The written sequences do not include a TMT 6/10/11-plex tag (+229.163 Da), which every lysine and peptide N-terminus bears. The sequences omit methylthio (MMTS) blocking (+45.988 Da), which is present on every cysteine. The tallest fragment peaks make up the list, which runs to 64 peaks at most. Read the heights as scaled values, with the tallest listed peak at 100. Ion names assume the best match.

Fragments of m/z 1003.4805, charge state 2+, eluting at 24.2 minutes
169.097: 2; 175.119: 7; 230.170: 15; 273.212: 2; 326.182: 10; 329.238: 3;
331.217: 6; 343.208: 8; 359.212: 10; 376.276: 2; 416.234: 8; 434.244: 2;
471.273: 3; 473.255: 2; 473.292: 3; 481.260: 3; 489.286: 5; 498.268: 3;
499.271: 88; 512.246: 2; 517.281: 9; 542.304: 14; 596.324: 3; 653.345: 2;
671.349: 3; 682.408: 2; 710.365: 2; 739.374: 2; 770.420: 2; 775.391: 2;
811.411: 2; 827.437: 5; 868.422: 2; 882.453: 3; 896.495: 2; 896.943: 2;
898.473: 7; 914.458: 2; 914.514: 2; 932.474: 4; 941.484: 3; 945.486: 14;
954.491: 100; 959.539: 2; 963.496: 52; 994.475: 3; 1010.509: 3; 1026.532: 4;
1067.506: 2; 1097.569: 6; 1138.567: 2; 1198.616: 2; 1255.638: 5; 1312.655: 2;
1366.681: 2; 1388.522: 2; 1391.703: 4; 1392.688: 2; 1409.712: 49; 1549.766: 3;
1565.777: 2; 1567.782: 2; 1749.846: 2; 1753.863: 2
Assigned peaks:
mz,ion
175.119,y1
343.208,y3
542.304,y5
671.349,y6
770.420,y7
827.437,y8
898.473,y9
1026.532,y10
1097.569,y11
1198.616,y12
1255.638,y13
1312.655,y14
1409.712,y15
359.212,b1
416.234,b2
326.182,y3-NH3
1391.703,y15-H2O
1392.688,y15-NH3
1549.766,y17-H3PO4
775.391,y17-H3PO4^2+
499.271,b3-H3PO4
596.324,b4-H3PO4
653.345,b5-H3PO4
710.365,b6-H3PO4
811.411,b7-H3PO4
882.453,b8-H3PO4
1010.509,b9-H3PO4
1138.567,b11-H3PO4
1366.681,b13-H3PO4
1565.777,b15-H3PO4
331.217,a1
954.491,parent-H3PO4^2+
994.475,parent-H2O^2+
169.097,int PA
512.246,int PGGTAQ
230.170,whole tag
Ranking:
* EGT(+79.97)PGGTAQAGVEAQPAR 99%
Calculated monoisotopic mass: 2004.9469 Da
Mass error: -0.2 ppm
Intensity explained: 75%
Cleavages seen: 15 of 17
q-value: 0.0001
Protein's organism: Mus musculus
Observed mass: 2004.946 Da
Order not fixed by the main ion series: A14-Q15, P16-A17

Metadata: Sample from Mus musculus. Recorded for this sample: strain: C57BL/6J; material: quadriceps muscle; extract: TiO2 phosphopeptide enrichment (acetyl-lysine flow-through); sex: male; mixed groups: young, aged, aged + Corylin, pooled reference. Cleaved with trypsin. Instrument for these spectra: Orbitrap Fusion Lumos.